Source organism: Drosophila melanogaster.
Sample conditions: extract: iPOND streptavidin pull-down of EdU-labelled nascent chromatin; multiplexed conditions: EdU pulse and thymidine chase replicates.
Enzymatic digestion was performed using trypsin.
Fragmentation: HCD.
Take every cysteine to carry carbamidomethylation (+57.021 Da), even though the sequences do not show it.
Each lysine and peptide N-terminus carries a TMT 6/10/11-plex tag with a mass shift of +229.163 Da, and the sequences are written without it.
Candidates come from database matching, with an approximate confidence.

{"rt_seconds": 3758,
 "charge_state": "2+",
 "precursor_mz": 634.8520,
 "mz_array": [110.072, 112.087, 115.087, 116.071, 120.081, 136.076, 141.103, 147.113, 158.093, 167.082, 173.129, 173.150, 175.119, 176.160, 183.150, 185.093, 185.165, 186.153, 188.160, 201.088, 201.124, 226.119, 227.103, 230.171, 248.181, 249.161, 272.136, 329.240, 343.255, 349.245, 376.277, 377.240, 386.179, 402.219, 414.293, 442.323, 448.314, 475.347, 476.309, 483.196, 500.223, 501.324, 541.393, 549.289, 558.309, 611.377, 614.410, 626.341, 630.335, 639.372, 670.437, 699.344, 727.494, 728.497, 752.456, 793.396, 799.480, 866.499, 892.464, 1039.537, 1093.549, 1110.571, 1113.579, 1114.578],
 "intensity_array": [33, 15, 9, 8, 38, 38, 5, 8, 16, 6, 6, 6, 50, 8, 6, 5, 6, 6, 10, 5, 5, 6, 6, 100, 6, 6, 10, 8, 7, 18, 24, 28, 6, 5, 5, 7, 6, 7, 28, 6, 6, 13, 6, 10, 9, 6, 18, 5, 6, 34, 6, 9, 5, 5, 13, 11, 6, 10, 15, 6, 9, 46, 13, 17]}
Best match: FVYLNNNR
Estimated probability: 99%
Modifications: only the fixed ones | Monoisotopic mass: 1267.6876 Da | Mass error: +1.4 ppm | Explained intensity: 53% | Backbone bonds with an ion: 6 of 7
Labelled peaks: 175.119 -> y(1)+; 630.335 -> y(5)+; 793.396 -> y(6)+; 892.464 -> y(7)+; 377.240 -> b(1)+; 476.309 -> b(2)+; 639.372 -> b(3)+; 752.456 -> b(4)+; 866.499 -> b(5)+; 158.093 -> y(1)-NH3+; 272.136 -> y(2)-NH3+; 386.179 -> y(3)-NH3+; 500.223 -> y(4)-NH3+; 349.245 -> a(1)+; 448.314 -> a(2)+; 611.377 -> a(3)+; 626.341 -> p-NH3++; 112.087 -> imm(R-NH3); 120.081 -> imm(F); 136.076 -> imm(Y); 230.171 -> whole tag